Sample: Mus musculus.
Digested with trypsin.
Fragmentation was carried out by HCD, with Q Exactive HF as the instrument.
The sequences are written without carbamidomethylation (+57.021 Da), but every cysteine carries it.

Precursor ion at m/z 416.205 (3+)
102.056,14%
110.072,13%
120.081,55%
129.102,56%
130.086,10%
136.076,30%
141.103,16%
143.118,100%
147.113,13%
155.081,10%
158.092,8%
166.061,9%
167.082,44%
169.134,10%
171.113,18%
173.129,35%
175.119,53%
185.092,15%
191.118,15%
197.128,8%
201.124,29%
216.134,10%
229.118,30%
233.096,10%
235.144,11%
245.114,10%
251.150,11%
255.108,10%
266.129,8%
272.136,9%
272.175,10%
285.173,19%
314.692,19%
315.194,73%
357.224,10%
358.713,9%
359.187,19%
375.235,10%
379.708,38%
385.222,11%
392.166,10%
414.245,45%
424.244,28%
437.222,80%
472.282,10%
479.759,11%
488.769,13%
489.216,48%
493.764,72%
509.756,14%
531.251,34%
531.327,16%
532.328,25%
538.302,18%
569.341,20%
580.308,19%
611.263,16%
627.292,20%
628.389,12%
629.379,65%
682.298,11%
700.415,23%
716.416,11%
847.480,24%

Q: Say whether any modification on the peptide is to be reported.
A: Negative.

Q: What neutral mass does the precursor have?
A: First m/z − 1.00728, then × 3: 1245.593 Da.

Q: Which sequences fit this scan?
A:
* EMIDRIPCGR (99%)

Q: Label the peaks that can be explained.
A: a1 = 102.056, y1-NH3 = 158.092, y1 = 175.119, a2 = 233.096, y4(2+) = 245.114, y6(2+) = 379.708, int(IDR) = 385.222, y3 = 392.166, y7(2+) = 437.222, y8(2+) = 493.764, b5-H2O = 627.292

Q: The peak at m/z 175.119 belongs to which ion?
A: m/z 175.119 is y1: the last residue (R), charge 1+.